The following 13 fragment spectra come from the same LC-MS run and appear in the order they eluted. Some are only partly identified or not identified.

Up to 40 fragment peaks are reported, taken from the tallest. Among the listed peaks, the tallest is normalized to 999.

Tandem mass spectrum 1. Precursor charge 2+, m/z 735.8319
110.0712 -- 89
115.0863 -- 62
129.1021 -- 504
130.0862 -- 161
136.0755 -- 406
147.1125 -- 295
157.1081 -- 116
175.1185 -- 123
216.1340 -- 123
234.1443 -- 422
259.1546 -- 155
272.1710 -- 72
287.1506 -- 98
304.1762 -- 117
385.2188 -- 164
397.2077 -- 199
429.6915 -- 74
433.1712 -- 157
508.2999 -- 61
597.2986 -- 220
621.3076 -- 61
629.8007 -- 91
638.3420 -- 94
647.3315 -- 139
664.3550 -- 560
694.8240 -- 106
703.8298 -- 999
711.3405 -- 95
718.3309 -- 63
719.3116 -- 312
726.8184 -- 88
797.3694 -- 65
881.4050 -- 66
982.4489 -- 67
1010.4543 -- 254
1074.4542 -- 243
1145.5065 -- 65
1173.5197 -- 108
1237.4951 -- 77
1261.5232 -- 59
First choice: [Formyl]-SIRPDNM[Oxidation]SEYSK 80%
Assigned peaks:
129.1021 y1-H2O
130.0862 y1-NH3
136.0755 imm. Y
147.1125 y1
216.1340 y2-H2O
234.1443 y2
385.2188 b3
397.2077 y3
429.6915 b7²⁺
597.2986 b5
703.8298 prec-CH4SO²⁺
711.3405 b6
726.8184 prec-H2O²⁺
881.4050 b8-CH4SO
1010.4543 b9-CH4SO
1074.4542 b9
1173.5197 b10-CH4SO

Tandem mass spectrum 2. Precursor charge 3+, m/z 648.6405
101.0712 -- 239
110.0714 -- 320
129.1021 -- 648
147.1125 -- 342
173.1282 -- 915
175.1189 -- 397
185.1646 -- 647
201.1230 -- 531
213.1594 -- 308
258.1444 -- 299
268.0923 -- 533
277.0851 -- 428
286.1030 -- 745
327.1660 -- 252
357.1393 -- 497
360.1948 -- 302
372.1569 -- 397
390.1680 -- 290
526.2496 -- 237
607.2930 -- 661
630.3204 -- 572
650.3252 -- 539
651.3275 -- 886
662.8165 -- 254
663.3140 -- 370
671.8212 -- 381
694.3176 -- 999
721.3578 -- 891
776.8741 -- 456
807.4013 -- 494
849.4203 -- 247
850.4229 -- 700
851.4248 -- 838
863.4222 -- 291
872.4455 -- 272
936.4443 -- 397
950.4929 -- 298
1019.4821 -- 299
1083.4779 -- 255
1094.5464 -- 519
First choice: [Formyl]-TSSAQVEGGVHSLHSYEK 35%
Assigned peaks:
101.0712 imm. Q
110.0714 imm. H
129.1021 y1-H2O
147.1125 y1
258.1444 y2-H2O
286.1030 b3-H2O
357.1393 b4-H2O
526.2496 y4
607.2930 y11²⁺
662.8165 y12-H2O²⁺
663.3140 y5
671.8212 y12²⁺
721.3578 y13²⁺
776.8741 y14-NH3²⁺
863.4222 y7

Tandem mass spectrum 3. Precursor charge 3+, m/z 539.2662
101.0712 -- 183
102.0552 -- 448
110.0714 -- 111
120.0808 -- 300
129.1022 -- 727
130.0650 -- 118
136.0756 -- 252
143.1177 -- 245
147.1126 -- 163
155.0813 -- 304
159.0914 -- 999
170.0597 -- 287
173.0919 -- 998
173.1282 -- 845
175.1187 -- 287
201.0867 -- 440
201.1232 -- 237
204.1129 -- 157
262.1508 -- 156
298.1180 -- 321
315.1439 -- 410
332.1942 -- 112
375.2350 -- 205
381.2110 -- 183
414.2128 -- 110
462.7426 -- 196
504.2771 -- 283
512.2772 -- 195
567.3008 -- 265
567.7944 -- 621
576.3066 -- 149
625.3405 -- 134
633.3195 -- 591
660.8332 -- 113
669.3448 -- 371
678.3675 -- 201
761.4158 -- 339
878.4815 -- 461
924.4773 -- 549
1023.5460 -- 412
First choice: GLSTAEM[Oxidation]NAVEAIHR picked at isotope +1 25%; else KHETQSLALDAC[Carbamidomethyl]SR 10%; else GLSTAEM[Oxidation]N[Deamidated]AVEAIHR 5%
Assigned peaks for the leading candidate:
102.0552 imm. E
110.0714 imm. H
143.1177 a2
175.1187 y1
625.3405 y5

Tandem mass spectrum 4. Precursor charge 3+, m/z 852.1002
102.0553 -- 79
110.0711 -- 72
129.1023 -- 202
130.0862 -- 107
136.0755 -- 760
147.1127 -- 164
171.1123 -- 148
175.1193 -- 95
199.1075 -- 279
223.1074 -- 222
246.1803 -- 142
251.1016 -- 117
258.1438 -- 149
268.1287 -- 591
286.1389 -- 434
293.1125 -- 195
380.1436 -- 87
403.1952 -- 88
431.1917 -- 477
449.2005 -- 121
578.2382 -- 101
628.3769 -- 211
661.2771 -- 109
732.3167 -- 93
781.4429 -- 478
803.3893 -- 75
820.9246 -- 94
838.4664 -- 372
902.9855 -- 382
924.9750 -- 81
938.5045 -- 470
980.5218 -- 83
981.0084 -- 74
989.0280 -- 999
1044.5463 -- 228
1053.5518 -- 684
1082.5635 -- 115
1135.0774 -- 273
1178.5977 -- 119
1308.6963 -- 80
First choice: [Formyl]-GLSYETAENPRPVGQLADRPEVK 90%
Modified residues: formylation on the N-terminus
Monoisotopic mass: 2553.2823 Da
Mass error: -1.4 ppm
Bond coverage: 11 of 22
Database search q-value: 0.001
Source protein: Reticulon-1 (RTN1, Q16799)
Assigned peaks:
102.0553 imm. E
129.1023 y1-H2O
130.0862 y1-NH3
136.0755 imm. Y
147.1127 y1
171.1123 a2
199.1075 b2
223.1074 internal SY-CO
246.1803 y2
251.1016 internal SY
258.1438 a3
268.1287 b3-H2O
286.1389 b3
293.1125 internal YE
380.1436 internal SYE
431.1917 b4-H2O
449.2005 b4
628.3769 y5
661.2771 b6-H2O
732.3167 b7-H2O
781.4429 y14²⁺
838.4664 y15²⁺
902.9855 y16²⁺
938.5045 y17²⁺
980.5218 y18-NH3²⁺
989.0280 y18²⁺
1044.5463 y19-H2O²⁺
1053.5518 y19²⁺
1135.0774 y20²⁺
1178.5977 y21²⁺

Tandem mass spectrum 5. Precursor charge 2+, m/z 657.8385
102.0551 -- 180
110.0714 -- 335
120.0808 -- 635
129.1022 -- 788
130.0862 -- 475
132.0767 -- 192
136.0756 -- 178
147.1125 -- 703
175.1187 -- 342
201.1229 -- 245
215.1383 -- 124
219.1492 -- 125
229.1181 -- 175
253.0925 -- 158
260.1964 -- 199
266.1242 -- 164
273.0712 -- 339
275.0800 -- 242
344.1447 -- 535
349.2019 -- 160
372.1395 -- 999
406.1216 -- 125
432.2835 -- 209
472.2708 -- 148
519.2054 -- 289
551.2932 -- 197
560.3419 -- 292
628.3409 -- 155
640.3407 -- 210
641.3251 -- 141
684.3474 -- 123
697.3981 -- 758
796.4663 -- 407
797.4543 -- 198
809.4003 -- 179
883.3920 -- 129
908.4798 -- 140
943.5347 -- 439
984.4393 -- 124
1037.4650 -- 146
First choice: [Formyl]-EDVFVHQTAIK 90%
Modified residues: formylation on the N-terminus
Monoisotopic mass: 1313.6616 Da
Mass error: +0.7 ppm
Bond coverage: 9 of 10
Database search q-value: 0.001
Assigned peaks:
102.0551 imm. E
110.0714 imm. H
120.0808 imm. F
129.1022 y1-H2O
130.0862 y1-NH3
147.1125 y1
260.1964 y2
266.1242 internal HQ
273.0712 b2
344.1447 a3
349.2019 y6²⁺
372.1395 b3
432.2835 y4
472.2708 y8²⁺
519.2054 b4
560.3419 y5
697.3981 y6
796.4663 y7
883.3920 b7
943.5347 y8
984.4393 b8
1037.4650 b9-H2O

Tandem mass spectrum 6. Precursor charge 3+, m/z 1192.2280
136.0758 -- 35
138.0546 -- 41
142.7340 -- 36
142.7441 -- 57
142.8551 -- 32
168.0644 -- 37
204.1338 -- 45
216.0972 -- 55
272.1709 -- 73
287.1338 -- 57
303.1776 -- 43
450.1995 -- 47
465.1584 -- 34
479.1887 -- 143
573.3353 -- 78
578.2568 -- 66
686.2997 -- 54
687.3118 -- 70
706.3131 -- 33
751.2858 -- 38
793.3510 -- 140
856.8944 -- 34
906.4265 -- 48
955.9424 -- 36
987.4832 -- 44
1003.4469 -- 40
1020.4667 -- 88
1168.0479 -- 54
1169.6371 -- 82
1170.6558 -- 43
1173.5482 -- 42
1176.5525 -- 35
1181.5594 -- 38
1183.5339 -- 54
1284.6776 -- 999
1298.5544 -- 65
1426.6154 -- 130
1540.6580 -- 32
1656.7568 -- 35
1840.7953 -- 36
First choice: YHGN[Deamidated]VMLLRAKTGGAYGEDLGADYNLSQVC[Carbamidomethyl]DGK picked at isotope +1 85%; else YHGNVMLLRAKTGGAYGEDLGADYNLSQVC[Carbamidomethyl]DGK picked at isotope +2 5%
Deamidation and a 13C precursor both add about 1 Da.
Modified residues: deamidation on N4 and carbamidomethylation on C30
Monoisotopic mass: 3572.6664 Da
Bond coverage: 12 of 32
Source protein: Fatty acid synthase (FASN, P49327)
Assigned peaks for the leading candidate:
136.0758 imm. Y
204.1338 y2
216.0972 internal SQ
287.1338 internal TGGA
465.1584 internal YGED
479.1887 y4
578.2568 y5
706.3131 y6
793.3510 y7
906.4265 y8
1003.4469 y9-NH3
1020.4667 y9
1183.5339 y10
1284.6776 b11
1298.5544 y11
1426.6154 y13
1840.7953 y17

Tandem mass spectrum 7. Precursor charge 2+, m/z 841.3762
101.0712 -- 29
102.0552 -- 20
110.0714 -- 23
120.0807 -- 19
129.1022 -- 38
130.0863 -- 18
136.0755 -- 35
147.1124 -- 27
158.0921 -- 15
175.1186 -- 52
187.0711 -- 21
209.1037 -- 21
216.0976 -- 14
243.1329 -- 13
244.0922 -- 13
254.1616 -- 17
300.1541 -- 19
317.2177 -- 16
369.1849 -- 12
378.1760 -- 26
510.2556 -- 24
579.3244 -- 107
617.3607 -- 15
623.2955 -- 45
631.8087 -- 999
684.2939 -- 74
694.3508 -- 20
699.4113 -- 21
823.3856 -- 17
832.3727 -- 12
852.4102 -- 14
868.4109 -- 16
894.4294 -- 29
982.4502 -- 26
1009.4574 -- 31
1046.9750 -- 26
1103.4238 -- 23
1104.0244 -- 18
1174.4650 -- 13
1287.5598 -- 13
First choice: [Formyl]-FEDPRDAEDAIYGR 85%
Modified residues: formylation on the N-terminus
Monoisotopic mass: 1680.7380 Da
Mass error: -0.1 ppm
Bond coverage: 8 of 13
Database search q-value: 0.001
Source protein: Serine/arginine-rich splicing factor 9 (SRSF9, Q13242)
Assigned peaks:
102.0552 imm. E
120.0807 imm. F
136.0755 imm. Y
158.0921 y1-NH3
175.1186 y1
187.0711 internal DA
254.1616 internal PR
300.1541 internal DAI
369.1849 internal DPR
378.1760 y3-NH3
579.3244 y5
623.2955 y11-NH3²⁺
631.8087 y11²⁺
684.2939 internal PRDAED
694.3508 y6
823.3856 y7
832.3727 prec-H2O²⁺
894.4294 y8
1009.4574 y9
1103.4238 b9
1174.4650 b10

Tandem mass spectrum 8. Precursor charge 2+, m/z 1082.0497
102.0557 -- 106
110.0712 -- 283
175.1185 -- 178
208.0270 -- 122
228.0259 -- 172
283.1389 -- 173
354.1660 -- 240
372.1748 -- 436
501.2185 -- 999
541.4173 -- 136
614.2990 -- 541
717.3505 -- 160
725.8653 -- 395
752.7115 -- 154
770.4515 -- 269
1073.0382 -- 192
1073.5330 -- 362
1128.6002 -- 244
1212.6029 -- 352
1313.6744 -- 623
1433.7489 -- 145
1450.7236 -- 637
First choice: [Formyl]-ETIELVHTEPTDVAQLPSR 40%
Assigned peaks:
102.0557 imm. E
110.0712 imm. H
175.1185 y1
354.1660 b3-H2O
372.1748 b3
501.2185 b4
614.2990 b5
717.3505 y13-NH3²⁺
725.8653 y13²⁺
770.4515 y7
1073.0382 prec-H2O²⁺
1073.5330 prec-NH3²⁺
1212.6029 y11
1313.6744 y12
1450.7236 y13

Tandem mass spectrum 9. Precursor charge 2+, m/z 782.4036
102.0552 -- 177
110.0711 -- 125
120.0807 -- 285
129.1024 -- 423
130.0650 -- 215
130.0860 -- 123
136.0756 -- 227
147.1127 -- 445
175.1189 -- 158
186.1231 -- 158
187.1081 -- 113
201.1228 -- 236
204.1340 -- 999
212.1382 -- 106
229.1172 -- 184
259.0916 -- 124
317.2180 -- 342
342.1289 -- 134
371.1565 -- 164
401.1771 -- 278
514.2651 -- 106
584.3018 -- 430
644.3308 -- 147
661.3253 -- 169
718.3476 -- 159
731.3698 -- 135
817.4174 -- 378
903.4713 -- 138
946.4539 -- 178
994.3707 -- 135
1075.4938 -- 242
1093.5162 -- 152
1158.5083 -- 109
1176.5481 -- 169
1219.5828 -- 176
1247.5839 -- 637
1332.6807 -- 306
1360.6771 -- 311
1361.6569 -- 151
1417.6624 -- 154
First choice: [Formyl]-RTDIFGVEETAIGK 55%; else RT[Formyl]DIFGVEETAIGK 15%
The site of the modification is ambiguous.
Assigned peaks for the leading candidate:
102.0552 imm. E
120.0807 imm. F
129.1024 y1-H2O
130.0860 y1-NH3
147.1127 y1
186.1231 y2-H2O
187.1081 y2-NH3
201.1228 internal DI-CO
204.1340 y2
229.1172 internal DI
259.0916 internal EE
317.2180 y3
401.1771 b3
514.2651 b4
661.3253 b5
718.3476 b6
817.4174 b7
903.4713 y9
946.4539 b8
1075.4938 b9
1176.5481 b10
1219.5828 a11
1247.5839 b11
1332.6807 a12
1360.6771 b12

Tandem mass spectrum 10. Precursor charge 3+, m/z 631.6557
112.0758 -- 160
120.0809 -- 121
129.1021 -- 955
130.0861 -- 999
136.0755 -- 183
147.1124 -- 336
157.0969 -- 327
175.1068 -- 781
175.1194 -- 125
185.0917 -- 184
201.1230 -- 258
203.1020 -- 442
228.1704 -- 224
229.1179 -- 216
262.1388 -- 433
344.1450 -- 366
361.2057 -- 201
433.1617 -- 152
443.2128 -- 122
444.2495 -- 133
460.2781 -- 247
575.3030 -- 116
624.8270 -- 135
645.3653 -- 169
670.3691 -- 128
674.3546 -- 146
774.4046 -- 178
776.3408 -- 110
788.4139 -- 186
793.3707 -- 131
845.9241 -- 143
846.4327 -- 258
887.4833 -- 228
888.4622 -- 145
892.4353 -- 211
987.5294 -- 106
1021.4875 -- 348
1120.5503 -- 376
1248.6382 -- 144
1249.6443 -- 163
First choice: TTDDIVKVEVW[Dioxidation]DVVDK 90%
Modified residues: dioxidation on W11
Monoisotopic mass: 1891.9415 Da
Mass error: +2.0 ppm
Bond coverage: 14 of 15
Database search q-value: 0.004
Source protein: Rab-like protein 6 (RABL6, Q3YEC7)
Assigned peaks:
129.1021 y1-H2O
130.0861 y1-NH3
147.1124 y1
175.1068 a2
185.0917 b2-H2O
201.1230 internal DI-CO
203.1020 b2
228.1704 internal VK
229.1179 internal DI
262.1388 y2
344.1450 internal DDI
361.2057 y3
433.1617 b4
443.2128 internal DDIV
460.2781 y4
575.3030 y5
624.8270 y10²⁺
674.3546 y11²⁺
776.3408 y6-NH3
788.4139 y13²⁺
793.3707 y6
845.9241 y14²⁺
846.4327 y14²⁺ isotope
892.4353 y7
1021.4875 y8
1120.5503 y9
1248.6382 y10
1249.6443 y10 isotope

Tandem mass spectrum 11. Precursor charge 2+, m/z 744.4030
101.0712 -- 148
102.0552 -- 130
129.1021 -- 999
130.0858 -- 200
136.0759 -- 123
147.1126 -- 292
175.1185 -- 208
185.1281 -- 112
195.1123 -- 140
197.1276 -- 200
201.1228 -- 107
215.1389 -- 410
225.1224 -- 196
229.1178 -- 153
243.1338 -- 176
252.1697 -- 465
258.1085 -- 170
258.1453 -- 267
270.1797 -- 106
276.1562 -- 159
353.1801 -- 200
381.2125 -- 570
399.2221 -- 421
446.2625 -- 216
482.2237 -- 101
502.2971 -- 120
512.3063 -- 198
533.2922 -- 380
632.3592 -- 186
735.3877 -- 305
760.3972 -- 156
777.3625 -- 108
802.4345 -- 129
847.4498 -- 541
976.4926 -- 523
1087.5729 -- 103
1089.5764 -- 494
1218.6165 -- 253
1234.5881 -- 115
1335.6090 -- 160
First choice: [Formyl]-LKELESQVSGLEK 90%
Modified residues: formylation on the N-terminus
Monoisotopic mass: 1486.7879 Da
Mass error: +2.4 ppm
Bond coverage: 9 of 12
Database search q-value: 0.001
Source protein: Ribosome-binding protein 1 (RRBP1, Q9P2E9)
Assigned peaks:
101.0712 imm. Q
102.0552 imm. E
129.1021 y1-H2O
130.0858 y1-NH3
147.1126 y1
215.1389 internal EL-CO
225.1224 internal EL-H2O
243.1338 internal EL
252.1697 b2-H2O
258.1453 y2-H2O
270.1797 b2
276.1562 y2
381.2125 b3-H2O
399.2221 b3
446.2625 y4
512.3063 b4
533.2922 y5
632.3592 y6
735.3877 prec-H2O²⁺
847.4498 y8
976.4926 y9
1089.5764 y10
1218.6165 y11

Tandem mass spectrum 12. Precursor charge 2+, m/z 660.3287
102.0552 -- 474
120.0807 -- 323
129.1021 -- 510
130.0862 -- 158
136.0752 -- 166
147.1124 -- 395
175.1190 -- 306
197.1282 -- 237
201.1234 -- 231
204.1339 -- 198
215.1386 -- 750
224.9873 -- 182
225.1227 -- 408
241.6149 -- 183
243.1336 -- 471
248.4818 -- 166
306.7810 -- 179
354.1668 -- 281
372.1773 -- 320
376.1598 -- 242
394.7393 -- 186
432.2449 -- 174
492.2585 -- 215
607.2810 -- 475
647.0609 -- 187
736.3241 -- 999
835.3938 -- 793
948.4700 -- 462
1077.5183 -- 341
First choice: ELELVEDVW[Dioxidation]R 90%
Modified residues: dioxidation on W9
Monoisotopic mass: 1318.6405 Da
Mass error: +1.8 ppm
Bond coverage: 7 of 9
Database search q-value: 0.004
Source protein: RILP-like protein 1 (RILPL1, Q5EBL4)
Assigned peaks:
102.0552 a1
175.1190 y1
215.1386 a2
225.1227 b2-H2O
243.1336 b2
354.1668 b3-H2O
372.1773 b3
376.1598 y2-NH3
492.2585 y3
607.2810 y4
736.3241 y5
835.3938 y6
948.4700 y7
1077.5183 y8

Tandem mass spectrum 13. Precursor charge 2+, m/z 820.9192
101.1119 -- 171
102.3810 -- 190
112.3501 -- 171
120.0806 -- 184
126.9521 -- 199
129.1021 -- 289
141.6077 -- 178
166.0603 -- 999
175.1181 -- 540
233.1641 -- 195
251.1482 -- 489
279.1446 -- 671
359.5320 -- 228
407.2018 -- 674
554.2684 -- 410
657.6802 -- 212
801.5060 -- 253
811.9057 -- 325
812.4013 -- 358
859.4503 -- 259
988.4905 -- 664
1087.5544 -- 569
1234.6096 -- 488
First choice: [Formyl]-HLQFVEEEAELLR 90%
Modified residues: formylation on the N-terminus
Monoisotopic mass: 1639.8206 Da
Mass error: +2.0 ppm
Bond coverage: 7 of 12
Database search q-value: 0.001
Assigned peaks:
120.0806 imm. F
166.0603 b1
175.1181 y1
251.1482 a2
279.1446 b2
407.2018 b3
554.2684 b4
811.9057 prec-H2O²⁺
812.4013 prec-NH3²⁺
859.4503 y7
988.4905 y8
1087.5544 y9
1234.6096 y10

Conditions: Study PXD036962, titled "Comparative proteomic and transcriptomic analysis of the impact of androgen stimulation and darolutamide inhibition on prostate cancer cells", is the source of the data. The sample comes from Homo sapiens. Recorded for this sample: strain: VCaP; material: prostate cancer cell line. Protease: trypsin. Fragmentation: HCD; instrument: Q Exactive Plus.